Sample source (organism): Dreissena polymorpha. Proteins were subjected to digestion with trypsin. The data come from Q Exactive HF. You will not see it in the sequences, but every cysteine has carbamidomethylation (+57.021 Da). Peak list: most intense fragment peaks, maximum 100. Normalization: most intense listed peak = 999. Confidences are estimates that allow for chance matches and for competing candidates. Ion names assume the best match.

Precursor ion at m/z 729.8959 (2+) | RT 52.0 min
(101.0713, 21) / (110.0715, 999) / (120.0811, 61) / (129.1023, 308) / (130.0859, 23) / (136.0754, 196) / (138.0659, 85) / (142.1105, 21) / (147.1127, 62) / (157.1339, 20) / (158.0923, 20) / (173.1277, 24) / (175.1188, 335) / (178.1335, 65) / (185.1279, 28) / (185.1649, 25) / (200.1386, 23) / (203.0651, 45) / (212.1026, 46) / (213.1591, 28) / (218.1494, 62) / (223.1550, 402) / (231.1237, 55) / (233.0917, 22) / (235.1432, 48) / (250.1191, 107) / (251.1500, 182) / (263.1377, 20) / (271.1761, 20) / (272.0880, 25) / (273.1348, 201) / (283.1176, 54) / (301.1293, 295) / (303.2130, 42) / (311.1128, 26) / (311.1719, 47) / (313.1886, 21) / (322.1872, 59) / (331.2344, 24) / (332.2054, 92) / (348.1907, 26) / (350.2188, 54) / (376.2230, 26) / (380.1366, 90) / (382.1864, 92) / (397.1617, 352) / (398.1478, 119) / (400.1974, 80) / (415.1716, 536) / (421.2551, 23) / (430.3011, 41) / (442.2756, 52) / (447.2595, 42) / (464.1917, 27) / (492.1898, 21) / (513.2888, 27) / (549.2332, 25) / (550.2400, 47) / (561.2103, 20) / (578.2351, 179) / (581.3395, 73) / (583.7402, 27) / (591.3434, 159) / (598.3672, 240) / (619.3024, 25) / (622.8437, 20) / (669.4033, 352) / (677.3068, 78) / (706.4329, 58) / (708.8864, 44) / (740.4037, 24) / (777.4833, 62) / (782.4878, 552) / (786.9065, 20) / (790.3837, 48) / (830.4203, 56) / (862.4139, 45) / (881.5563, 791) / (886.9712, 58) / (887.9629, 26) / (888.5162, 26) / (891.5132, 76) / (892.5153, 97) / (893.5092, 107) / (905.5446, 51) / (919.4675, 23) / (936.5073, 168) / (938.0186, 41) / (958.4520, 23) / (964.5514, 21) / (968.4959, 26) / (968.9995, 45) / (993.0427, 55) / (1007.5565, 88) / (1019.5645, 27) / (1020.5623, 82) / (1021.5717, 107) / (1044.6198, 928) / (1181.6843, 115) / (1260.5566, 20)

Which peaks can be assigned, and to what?
110.0715 (imm H), 136.0754 (imm Y), 157.1339 (internal IA-CO), 158.0923 (y1-NH3), 175.1188 (y1), 185.1279 (internal IA), 185.1649 (internal VI-CO), 212.1026 (internal PN), 213.1591 (internal VI), 235.1432 (internal YV-CO), 250.1191 (a2), 263.1377 (internal YV), 271.1761 (y2-NH3), 273.1348 (internal YH-CO), 301.1293 (internal YH), 311.1719 (internal PNV), 376.2230 (internal YVI), 397.1617 (b3-H2O), 398.1478 (b3-NH3), 400.1974 (internal HYV), 415.1716 (b3), 447.2595 (internal YVIA), 464.1917 (internal YHY), 550.2400 (a4), 561.2103 (b4-NH3), 578.2351 (b4), 581.3395 (y5-NH3), 591.3434 (y10²⁺), 598.3672 (y5), 669.4033 (y6), 677.3068 (b5), 782.4878 (y7), 790.3837 (b6), 881.5563 (y8), 1044.6198 (y9), 1181.6843 (y10)

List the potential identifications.
NYHYVIAPNVIR
Confidence: high, 99%

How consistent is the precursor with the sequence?
Calculated m/z 729.8962 implies an error of -0.5 ppm.

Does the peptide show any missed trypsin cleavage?
Missed sites: 0.

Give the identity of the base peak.
The ion at m/z 110.0715 is imm H, corresponding to the immonium ion of histidine.

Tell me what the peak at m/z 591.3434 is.
It is y10²⁺ at m/z 591.3434: the last 10 residues (HYVIAPNVIR), charge 2+.